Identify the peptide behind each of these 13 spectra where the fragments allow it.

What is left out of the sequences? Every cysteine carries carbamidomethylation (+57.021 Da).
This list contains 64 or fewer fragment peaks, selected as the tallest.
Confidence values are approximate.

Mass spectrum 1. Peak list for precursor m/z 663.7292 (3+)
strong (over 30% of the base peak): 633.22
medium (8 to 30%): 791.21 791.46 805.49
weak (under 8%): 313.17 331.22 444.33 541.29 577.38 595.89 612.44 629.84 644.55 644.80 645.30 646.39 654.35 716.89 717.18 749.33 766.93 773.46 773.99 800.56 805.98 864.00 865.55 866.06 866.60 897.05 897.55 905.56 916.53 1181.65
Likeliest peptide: PVPVIASGGIANLEQVLALK (confidence 0.90)
Modified residues: none
Calculated mass: 1988.1670 Da
Bonds covered: 5 of 19
Protein's organism: Acidithiobacillus caldus
Specificity: one end was not made by the enzyme
Peak identities: 577.38: b6 | 646.39: b7-H2O | 773.46: b16²⁺ | 800.56: y7 | 865.55: b18²⁺ | 897.05: y18²⁺

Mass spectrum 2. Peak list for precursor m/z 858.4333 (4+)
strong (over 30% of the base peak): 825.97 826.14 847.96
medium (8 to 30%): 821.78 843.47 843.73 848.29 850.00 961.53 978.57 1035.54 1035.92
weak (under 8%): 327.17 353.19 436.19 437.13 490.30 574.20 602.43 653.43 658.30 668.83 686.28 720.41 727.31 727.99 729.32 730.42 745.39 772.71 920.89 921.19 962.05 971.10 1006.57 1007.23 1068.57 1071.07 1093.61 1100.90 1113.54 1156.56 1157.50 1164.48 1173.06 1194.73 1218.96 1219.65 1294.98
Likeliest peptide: [Carbamyl]-SPVSGTVTATNEDVAKDPGLINKDPYGSGWIAK (confidence 0.35) / something else (confidence 0.65)
Peak identities: 843.47: b9 | 921.19: y26³⁺ | 961.53: y9-NH3 | 971.10: y18-H2O²⁺ | 978.57: y9 | 1035.54: y30³⁺ | 1068.57: y31³⁺ | 1093.61: y10

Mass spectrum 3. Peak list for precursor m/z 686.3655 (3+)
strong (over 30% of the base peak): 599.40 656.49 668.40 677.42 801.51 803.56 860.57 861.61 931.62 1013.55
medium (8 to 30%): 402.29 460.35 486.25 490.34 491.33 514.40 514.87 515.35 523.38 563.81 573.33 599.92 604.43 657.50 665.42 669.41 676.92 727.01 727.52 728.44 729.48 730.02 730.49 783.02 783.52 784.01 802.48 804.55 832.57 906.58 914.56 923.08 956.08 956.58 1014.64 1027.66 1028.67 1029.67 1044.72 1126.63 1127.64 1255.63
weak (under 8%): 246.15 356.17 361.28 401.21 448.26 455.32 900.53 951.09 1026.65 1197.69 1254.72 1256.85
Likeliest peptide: GVEEALEN[Deamidated]GIIAGFPVVDVK (confidence 0.95)
Modified residues: deamidation on N8
Calculated mass: 2056.0728 Da
Bonds covered: 14 of 19
Protein's organism: Acidithiobacillus caldus
Peak identities: 246.15: y2 | 361.28: y3 | 402.29: y7²⁺ | 460.35: y4 | 486.25: b5 | 563.81: b11²⁺ | 599.40: b6 or b12²⁺ | 656.49: y6 | 657.50: y6 isotope | 665.42: y13²⁺ | 728.44: b7 | 729.48: b7 isotope | 730.02: y14²⁺ | 803.56: y7 | 804.55: y7 isotope | 860.57: y8 | 861.61: y8 isotope | 900.53: b9 | 906.58: b18²⁺ | 914.56: y9-NH3 | 931.62: y9 | 951.09: y18²⁺ | 956.08: b19²⁺ | 1013.55: b10 | 1014.64: b10 isotope | 1026.65: y10-H2O | 1027.66: y10-NH3 | 1044.72: y10 | 1126.63: b11 | 1127.64: b11 isotope | 1197.69: b12 | 1254.72: b13

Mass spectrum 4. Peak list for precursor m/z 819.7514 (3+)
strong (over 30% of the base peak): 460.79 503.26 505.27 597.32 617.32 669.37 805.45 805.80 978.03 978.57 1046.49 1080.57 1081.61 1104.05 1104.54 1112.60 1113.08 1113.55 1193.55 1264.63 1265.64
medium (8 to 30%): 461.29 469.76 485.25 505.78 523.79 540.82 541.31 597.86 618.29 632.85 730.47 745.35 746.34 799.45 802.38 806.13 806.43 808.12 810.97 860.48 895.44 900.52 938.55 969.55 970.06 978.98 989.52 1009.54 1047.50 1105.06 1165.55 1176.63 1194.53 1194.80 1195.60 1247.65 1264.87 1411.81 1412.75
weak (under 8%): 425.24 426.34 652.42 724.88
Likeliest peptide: [Carbamyl]-RIINEPTAAALAFGEDKNPGDSK (confidence 0.75) / something else (confidence 0.25)
Peak identities: 425.24: b7-H2O²⁺ | 469.76: b8²⁺ | 485.25: y5-H2O | 503.26: y5 | 505.27: b9²⁺ | 523.79: y10²⁺ | 540.82: b10²⁺ | 597.32: y11²⁺ or b11²⁺ | 617.32: y6 | 618.29: y6 isotope | 632.85: y12²⁺ or b12²⁺ | 669.37: b5 | 724.88: y14²⁺ | 745.35: y7 | 799.45: b15²⁺ | 860.48: y8 | 895.44: y18²⁺ | 938.55: b8 | 978.03: b18²⁺ | 989.52: y9 | 1009.54: b9 | 1046.49: y10 | 1047.50: y10 isotope | 1080.57: b10 | 1081.61: b10 isotope | 1112.60: b21²⁺ | 1193.55: y11 | 1194.53: y11 isotope | 1247.65: b12-NH3 or y12-NH3 | 1264.63: y12 | 1411.81: b13

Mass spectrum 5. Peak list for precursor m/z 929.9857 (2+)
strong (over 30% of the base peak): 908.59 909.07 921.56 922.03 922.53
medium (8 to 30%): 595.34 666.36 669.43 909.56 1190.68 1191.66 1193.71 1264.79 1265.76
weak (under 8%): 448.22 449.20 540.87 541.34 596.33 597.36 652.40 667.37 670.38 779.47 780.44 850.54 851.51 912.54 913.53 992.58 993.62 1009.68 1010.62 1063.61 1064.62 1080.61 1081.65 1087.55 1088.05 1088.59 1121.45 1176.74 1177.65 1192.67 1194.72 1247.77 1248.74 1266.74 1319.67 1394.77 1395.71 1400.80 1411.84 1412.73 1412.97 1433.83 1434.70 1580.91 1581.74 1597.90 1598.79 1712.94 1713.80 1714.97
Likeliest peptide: [Carbamyl]-RIINEPTAAALAFGEDK (confidence 0.65) / something else (confidence 0.35)
Peak identities: 448.22: y4 | 449.20: y4 isotope | 595.34: y5 | 596.33: y5 isotope | 652.40: b5-NH3 | 666.36: y6 | 667.37: y6 isotope | 669.43: b5 | 670.38: b5 isotope | 779.47: y7 | 780.44: y7 isotope | 921.56: y9 | 1009.68: b9 | 1010.62: b9 isotope | 1063.61: b10-NH3 | 1064.62: b10-NH3 isotope | 1080.61: b10 | 1081.65: b10 isotope | 1176.74: b11-NH3 | 1177.65: b11-NH3 isotope | 1190.68: y12 | 1191.66: y12 isotope | 1193.71: b11 | 1194.72: b11 isotope | 1247.77: b12-NH3 | 1264.79: b12 | 1265.76: b12 isotope | 1319.67: y13 | 1394.77: b13-NH3 | 1395.71: b13-NH3 isotope | 1411.84: b13 | 1412.73: b13 isotope | 1433.83: y14 | 1434.70: y14 isotope | 1580.91: b15-NH3 | 1581.74: b15-NH3 isotope | 1597.90: b15 | 1598.79: b15 isotope | 1712.94: b16 | 1713.80: b16 isotope

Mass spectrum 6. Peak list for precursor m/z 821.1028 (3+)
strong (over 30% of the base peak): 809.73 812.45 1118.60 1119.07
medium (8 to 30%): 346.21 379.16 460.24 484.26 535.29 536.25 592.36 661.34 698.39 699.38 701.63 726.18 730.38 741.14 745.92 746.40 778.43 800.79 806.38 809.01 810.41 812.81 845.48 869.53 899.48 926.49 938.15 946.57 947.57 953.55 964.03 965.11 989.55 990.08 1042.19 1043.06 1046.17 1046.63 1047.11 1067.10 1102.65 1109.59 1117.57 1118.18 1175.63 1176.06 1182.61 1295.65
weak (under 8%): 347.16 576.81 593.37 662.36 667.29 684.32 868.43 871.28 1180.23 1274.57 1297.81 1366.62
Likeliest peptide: [Carbamyl]-DVLLM[Oxidation]DVTPLSLGIETLGGVMTK (confidence 0.90)
Modified residues: carbamylation on the N-terminus and oxidation on M5
Calculated mass: 2460.2856 Da
Bonds covered: 10 of 22
Protein's organism: Acidithiobacillus caldus
Peak identities: 379.16: y3 | 460.24: y4-H2O | 484.26: b4 | 535.29: y5 | 592.36: y6 | 593.37: y6 isotope | 698.39: b13-H2O²⁺ | 746.40: b6 | 806.38: y8 | 809.01: y16²⁺ | 845.48: b7 | 926.49: b17-H2O²⁺ | 946.57: b8 | 947.57: b8 isotope | 964.03: b18²⁺ | 989.55: y19²⁺ | 1042.19: b20²⁺ | 1046.17: y20²⁺ | 1102.65: y21²⁺

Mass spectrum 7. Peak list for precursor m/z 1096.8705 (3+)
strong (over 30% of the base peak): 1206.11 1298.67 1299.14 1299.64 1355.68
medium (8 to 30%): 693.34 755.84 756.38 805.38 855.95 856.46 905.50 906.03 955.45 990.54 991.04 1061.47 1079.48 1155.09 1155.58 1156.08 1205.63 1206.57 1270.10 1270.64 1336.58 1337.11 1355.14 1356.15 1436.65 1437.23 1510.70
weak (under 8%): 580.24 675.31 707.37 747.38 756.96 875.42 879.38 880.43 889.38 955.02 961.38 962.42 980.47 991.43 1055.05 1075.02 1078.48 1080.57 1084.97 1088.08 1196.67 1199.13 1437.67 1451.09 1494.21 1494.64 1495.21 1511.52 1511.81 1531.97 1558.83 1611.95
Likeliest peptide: TAEDYLGETVTEAVVTVPAYFN[Deamidated]DAQRQATK (confidence 0.35) / TAEDYLGETVTEAVVTVPAYFNDAQRQ[Deamidated]ATK (confidence 0.30) / TAEDYLGETVTEAVVTVPAYFNDAQ[Deamidated]RQATK (confidence 0.30)
The fragments leave the site open.
Protein's organism: Acidithiobacillus caldus
Peak identities for the first candidate: 580.24: b5 | 675.31: b6-H2O | 693.34: b6 | 707.37: y12²⁺ | 755.84: y13²⁺ | 805.38: y14²⁺ | 855.95: y15²⁺ | 879.38: b8 | 880.43: b8 isotope | 905.50: y16²⁺ | 955.45: y17²⁺ | 962.42: b9-H2O | 980.47: b9 | 990.54: y18²⁺ | 1055.05: y19²⁺ | 1061.47: b10-H2O | 1079.48: b10 | 1080.57: b10 isotope | 1155.58: y21²⁺ | 1196.67: y22-H2O²⁺ | 1206.11: y22²⁺ | 1270.10: y23²⁺ | 1299.14: y24²⁺ | 1355.68: y25²⁺ | 1436.65: y26²⁺ | 1494.21: y27²⁺ | 1510.70: y13 | 1511.52: y13 isotope | 1558.83: y28²⁺

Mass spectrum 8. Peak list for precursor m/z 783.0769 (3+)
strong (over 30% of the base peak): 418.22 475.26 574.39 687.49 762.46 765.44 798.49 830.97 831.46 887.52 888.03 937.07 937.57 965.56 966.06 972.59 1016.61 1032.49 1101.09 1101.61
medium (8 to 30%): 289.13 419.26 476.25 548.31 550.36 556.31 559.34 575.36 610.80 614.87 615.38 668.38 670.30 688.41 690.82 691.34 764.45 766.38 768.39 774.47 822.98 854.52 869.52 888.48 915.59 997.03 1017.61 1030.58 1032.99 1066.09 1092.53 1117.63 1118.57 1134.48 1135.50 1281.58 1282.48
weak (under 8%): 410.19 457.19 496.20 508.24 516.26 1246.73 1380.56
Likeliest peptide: [Carbamyl]-RTTPSIVAFTEEGEVLVGEAAK (confidence 0.65) / something else (confidence 0.35)
Peak identities: 289.13: y3 | 418.22: y4 | 419.26: y4 isotope | 457.19: y5-H2O | 475.26: y5 | 476.25: y5 isotope | 556.31: y6-H2O | 559.34: b10²⁺ | 574.39: y6 | 575.36: y6 isotope | 614.87: b11-H2O²⁺ | 687.49: y7 | 798.49: b7 | 830.97: b15²⁺ | 869.52: b8 | 887.52: b16²⁺ | 915.59: y9 | 937.07: b17²⁺ | 965.56: b18²⁺ | 972.59: y10 | 1016.61: b9 | 1017.61: b9 isotope | 1101.09: b21²⁺ | 1101.61: y11 | 1117.63: b10 | 1118.57: b10 isotope | 1246.73: b11

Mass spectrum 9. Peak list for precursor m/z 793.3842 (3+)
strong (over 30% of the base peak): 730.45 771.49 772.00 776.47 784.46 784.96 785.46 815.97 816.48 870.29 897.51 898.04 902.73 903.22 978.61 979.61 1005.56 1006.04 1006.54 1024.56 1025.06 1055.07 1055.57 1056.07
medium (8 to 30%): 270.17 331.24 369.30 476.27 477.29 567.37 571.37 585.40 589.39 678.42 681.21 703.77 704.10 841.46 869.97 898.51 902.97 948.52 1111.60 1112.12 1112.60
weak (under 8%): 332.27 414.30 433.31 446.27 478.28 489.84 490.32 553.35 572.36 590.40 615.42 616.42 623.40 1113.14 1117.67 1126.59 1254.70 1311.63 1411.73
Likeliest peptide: [Carbamyl]-IIVDTYGGQGSHGGGAFSGKDPSK (confidence 0.35) / something else (confidence 0.65)
Peak identities: 270.17: b2 | 331.24: y3 | 369.30: b3 | 433.31: y8²⁺ | 446.27: y4 | 567.37: b5-H2O | 585.40: b5 | 704.10: y22³⁺ | 730.45: b6-H2O | 815.97: y18²⁺ | 897.51: y19²⁺ | 903.22: b19²⁺ | 1005.56: y21²⁺ | 1024.56: b21²⁺ | 1055.07: y22²⁺ | 1111.60: y23²⁺ | 1254.70: b12-NH3 | 1311.63: b13-NH3

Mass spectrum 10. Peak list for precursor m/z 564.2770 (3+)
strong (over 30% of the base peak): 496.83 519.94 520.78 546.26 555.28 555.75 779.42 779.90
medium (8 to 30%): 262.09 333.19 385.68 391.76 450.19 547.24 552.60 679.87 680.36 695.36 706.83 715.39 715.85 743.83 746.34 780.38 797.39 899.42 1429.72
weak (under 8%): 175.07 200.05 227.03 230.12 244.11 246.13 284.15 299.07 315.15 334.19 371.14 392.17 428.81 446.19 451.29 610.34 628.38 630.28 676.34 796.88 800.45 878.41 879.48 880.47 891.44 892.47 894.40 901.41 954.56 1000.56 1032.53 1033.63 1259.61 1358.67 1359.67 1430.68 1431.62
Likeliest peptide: SPVSGTVTATNEDVAKD (confidence 0.90)
Modified residues: none
Calculated mass: 1689.8057 Da
Bonds covered: 10 of 16
Protein's organism: Acidithiobacillus caldus
Specificity: one end was not made by the enzyme
Peak identities: 244.11: y2-H2O | 262.09: y2 | 284.15: b3 | 333.19: y3 | 371.14: b4 | 391.76: b9-H2O²⁺ | 446.19: y8²⁺ | 610.34: b7-H2O | 628.38: b7 | 630.28: b13²⁺ | 676.34: y6 | 679.87: b14²⁺ | 695.36: y14-H2O²⁺ | 706.83: b15-H2O²⁺ or b15-NH3²⁺ | 715.39: b15²⁺ | 779.42: b16²⁺ | 800.45: b9 | 891.44: y8 | 892.47: y8 isotope | 901.41: b10 | 1259.61: b13 | 1358.67: b14 | 1359.67: b14 isotope | 1429.72: b15 | 1430.68: b15 isotope

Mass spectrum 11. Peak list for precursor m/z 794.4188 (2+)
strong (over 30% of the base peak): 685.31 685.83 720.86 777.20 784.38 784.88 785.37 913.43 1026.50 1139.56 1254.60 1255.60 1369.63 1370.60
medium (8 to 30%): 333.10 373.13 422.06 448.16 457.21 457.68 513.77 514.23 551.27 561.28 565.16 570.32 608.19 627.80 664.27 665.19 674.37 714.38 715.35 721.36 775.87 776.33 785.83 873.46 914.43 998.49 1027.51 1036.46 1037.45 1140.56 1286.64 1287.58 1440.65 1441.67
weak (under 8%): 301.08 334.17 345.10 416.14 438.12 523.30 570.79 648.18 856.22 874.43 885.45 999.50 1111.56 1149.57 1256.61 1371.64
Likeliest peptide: SGRHIYAQIIDDAK isolated at M+1 (confidence 0.99)
Modified residues: none
Calculated mass: 1585.8213 Da
Bonds covered: 10 of 13
Protein's organism: Acidithiobacillus caldus
Peak identities: 301.08: b3 | 333.10: y3 | 438.12: b4 | 448.16: y4 | 457.21: b8²⁺ | 513.77: b9²⁺ | 523.30: a5 | 551.27: b5 | 561.28: y5 | 570.32: b10²⁺ | 627.80: b11²⁺ | 674.37: y6 | 685.31: b12²⁺ | 714.38: b6 | 720.86: b13²⁺ | 784.88: prec-H2O²⁺ | 873.46: y8 | 874.43: y8 isotope | 885.45: a8 | 913.43: b8 | 914.43: b8 isotope | 998.49: a9 | 1026.50: b9 | 1027.51: b9 isotope | 1036.46: y9 | 1037.45: y9 isotope | 1111.56: a10 | 1139.56: b10 | 1140.56: b10 isotope | 1149.57: y10 | 1254.60: b11 | 1255.60: b11 isotope | 1286.64: y11 | 1287.58: y11 isotope | 1369.63: b12 | 1370.60: b12 isotope | 1440.65: b13 | 1441.67: b13 isotope

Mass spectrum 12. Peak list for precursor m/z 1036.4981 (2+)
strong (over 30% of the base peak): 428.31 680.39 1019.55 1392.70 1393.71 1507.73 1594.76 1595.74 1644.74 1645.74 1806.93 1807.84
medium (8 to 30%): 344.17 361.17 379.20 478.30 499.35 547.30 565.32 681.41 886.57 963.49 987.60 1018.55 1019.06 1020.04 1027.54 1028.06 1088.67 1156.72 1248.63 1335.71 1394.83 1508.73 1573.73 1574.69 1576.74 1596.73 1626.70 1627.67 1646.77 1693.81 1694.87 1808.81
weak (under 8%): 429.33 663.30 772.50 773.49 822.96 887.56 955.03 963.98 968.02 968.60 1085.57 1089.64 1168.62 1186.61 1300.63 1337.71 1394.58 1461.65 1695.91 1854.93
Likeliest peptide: HQIVSN[Deamidated]GSCTTNCLAPLAK (confidence 0.99)
Modified residues: deamidation on N6
Calculated mass: 2070.9827 Da
Bonds covered: 16 of 18
Peak identities: 361.17: b3-H2O | 379.20: b3 | 428.31: y4 | 429.33: y4 isotope | 478.30: b4 | 499.35: y5 | 547.30: b5-H2O | 565.32: b5 | 663.30: b6-NH3 | 680.39: b6 | 681.41: b6 isotope | 772.50: y7 | 822.96: b15²⁺ | 886.57: y8 | 887.56: y8 isotope | 963.49: b18²⁺ | 968.02: y18²⁺ | 987.60: y9 | 1027.54: prec-H2O²⁺ | 1085.57: b10 | 1088.67: y10 | 1089.64: y10 isotope | 1168.62: b11-H2O | 1186.61: b11 | 1248.63: y11 | 1300.63: b12 | 1335.71: y12 | 1392.70: y13 | 1393.71: y13 isotope | 1507.73: y14 | 1508.73: y14 isotope | 1573.73: b14 | 1576.74: y15-H2O | 1594.76: y15 | 1595.74: y15 isotope | 1626.70: b15-H2O | 1644.74: b15 | 1645.74: b15 isotope | 1693.81: y16 | 1694.87: y16 isotope | 1806.93: y17 | 1807.84: y17 isotope | 1854.93: b17

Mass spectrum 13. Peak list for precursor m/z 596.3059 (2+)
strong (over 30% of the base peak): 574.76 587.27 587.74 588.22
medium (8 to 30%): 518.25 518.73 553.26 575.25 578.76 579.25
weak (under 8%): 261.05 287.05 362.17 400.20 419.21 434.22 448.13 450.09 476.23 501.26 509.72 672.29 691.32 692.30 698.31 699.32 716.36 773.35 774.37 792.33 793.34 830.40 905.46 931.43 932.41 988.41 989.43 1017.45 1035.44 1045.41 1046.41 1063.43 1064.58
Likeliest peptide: [Carbamyl]-SRITGNTGTGGK (confidence 0.65) / something else (confidence 0.35)
Peak identities: 261.05: y3 | 287.05: b2 | 362.17: y4 | 400.20: b3 | 419.21: y5 | 501.26: b4 | 587.74: prec-H2O²⁺ | 588.22: prec-NH3²⁺ | 672.29: b6 | 691.32: y8 | 692.30: y8 isotope | 773.35: b7 | 792.33: y9 | 793.34: y9 isotope | 830.40: b8 | 905.46: y10 | 931.43: b9 | 932.41: b9 isotope | 988.41: b10 | 989.43: b10 isotope | 1017.45: a11 | 1045.41: b11 | 1046.41: b11 isotope

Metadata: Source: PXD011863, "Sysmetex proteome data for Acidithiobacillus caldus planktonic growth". Organism(s): Acidithiobacillus caldus. Digestion was done with trypsin. The mass spectrometer was LTQ Orbitrap Elite. Fragment tolerance: 0.5 m/z.